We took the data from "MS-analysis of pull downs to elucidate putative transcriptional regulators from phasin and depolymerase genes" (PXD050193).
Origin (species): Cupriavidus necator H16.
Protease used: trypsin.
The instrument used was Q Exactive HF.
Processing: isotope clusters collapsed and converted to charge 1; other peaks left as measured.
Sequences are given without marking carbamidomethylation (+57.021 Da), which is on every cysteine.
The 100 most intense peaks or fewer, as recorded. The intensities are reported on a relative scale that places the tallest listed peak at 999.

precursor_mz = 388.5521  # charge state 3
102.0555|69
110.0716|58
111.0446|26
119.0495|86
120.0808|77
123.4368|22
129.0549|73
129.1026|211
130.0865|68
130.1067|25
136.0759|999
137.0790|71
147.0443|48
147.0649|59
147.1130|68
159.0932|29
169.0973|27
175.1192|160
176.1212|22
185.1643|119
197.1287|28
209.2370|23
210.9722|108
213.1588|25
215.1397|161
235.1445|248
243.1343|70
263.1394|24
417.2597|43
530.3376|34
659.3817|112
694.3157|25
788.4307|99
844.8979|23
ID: YVLEELNKR, 99%
Bonds covered: 6 of 8
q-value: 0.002
Protein match: Phosphoglucosamine mutase (glmM, Q0K8Y7)
Protein positions: 314-322
Species: Cupriavidus necator
Measured neutral mass: 1162.634 Da
Order not fixed by the main ion series: Y1-V2, N7-K8
Identified fragments: Imm-Y (136.0759) | a2+ (235.1445) | internal LE-CO (215.1397) | y1+ (175.1192) | internal VL-CO (185.1643) | y5+ (659.3817) | y6+ (788.4307) | Imm-Y isotope (137.0790) | internal LE (243.1343) | Imm-E (102.0555) | y3+ (417.2597) | y4+ (530.3376) | internal VL (213.1588) | b2+ (263.1394) | y1+ isotope (176.1212)